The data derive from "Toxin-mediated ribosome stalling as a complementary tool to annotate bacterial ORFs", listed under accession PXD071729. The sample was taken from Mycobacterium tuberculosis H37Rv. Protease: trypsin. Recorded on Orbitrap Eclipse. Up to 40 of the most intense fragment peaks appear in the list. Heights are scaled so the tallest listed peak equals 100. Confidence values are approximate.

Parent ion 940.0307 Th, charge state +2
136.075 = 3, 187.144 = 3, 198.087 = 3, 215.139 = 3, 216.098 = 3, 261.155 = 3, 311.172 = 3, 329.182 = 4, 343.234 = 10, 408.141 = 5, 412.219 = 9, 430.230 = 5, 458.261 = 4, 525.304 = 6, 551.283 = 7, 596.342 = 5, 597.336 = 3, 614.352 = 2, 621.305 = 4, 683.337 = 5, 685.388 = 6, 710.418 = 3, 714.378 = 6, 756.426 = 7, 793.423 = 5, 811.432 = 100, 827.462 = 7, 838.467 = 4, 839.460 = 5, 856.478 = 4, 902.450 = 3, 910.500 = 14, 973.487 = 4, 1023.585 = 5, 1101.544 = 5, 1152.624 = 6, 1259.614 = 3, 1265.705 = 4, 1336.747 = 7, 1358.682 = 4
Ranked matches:
  TLNTIALELVPPNLEGGK (firm, 99%)
Mods: none | Theoretical neutral mass: 1878.0462 Da | Error: +0.3 ppm | Matched intensity: 72% | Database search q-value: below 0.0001 | From protein: Conserved protein (Rv2172c, O53506) | Protein positions: 2-19 | Species: Mycobacterium tuberculosis | Precursor neutral mass: 1878.047 Da | Residues the ladder does not order: T1-L2, P12-E15, G16-K18
Explained peaks:
187.144	a2+
198.087	internal NT-H2O
215.139	b2+
216.098	internal NT
261.155	y3+
311.172	b3-H2O+
329.182	b3+
412.219	b4-H2O+
430.230	b4+
525.304	b5-H2O+
551.283	internal PPNLE
596.342	b6-H2O+
614.352	b6+
714.378	y7+
793.423	y8-H2O+
811.432	y8+
838.467	b8-H2O+
856.478	b8+
910.500	y9+
1023.585	y10+
1152.624	y11+
1265.705	y12+
1336.747	y13+